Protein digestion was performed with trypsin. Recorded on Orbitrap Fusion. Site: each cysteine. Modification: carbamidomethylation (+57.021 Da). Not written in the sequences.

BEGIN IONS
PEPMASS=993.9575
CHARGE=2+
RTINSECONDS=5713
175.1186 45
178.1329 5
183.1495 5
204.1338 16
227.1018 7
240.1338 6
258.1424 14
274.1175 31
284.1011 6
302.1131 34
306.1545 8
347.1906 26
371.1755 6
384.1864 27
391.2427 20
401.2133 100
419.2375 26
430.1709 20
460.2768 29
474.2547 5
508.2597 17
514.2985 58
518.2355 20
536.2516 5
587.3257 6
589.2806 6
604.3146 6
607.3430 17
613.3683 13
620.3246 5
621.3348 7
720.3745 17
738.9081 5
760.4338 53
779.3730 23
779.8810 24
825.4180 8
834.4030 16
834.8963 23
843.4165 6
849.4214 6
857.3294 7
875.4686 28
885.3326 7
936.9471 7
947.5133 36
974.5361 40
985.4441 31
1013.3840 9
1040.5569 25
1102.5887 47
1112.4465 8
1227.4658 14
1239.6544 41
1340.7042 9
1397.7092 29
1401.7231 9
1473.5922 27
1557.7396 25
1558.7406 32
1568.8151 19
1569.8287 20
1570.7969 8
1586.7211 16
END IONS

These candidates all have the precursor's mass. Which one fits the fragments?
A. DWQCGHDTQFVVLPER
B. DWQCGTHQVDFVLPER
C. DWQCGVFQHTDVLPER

Which one? B, DWQCGTHQVDFVLPER. Totals of matched b and y ions: 13 for A, 23 for B and 13 for C.

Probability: 99%
Explained peaks: 175.1186 is y1; 401.2133 is y3; 514.2985 is y4; 613.3683 is y5; 760.4338 is y6; 875.4686 is y7; 974.5361 is y8; 1102.5887 is y9; 1239.6544 is y10; 620.3246 is y10++; 1340.7042 is y11; 1397.7092 is y12; 1557.7396 is y13; 779.3730 is y13++; 843.4165 is y14++; 302.1131 is b2; 430.1709 is b3; 885.3326 is b7; 1013.3840 is b8; 1112.4465 is b9; 1227.4658 is b10; 1473.5922 is b12; 1586.7211 is b13; 384.1864 is y3-NH3; 834.4030 is y14-H2O++; 834.8963 is y14-NH3++; 284.1011 is b2-H2O; 274.1175 is a2; 857.3294 is a7; 985.4441 is prec-NH3++; 227.1018 is int(PE); 779.8810 is y13++ 13C; 1558.7406 is y13 13C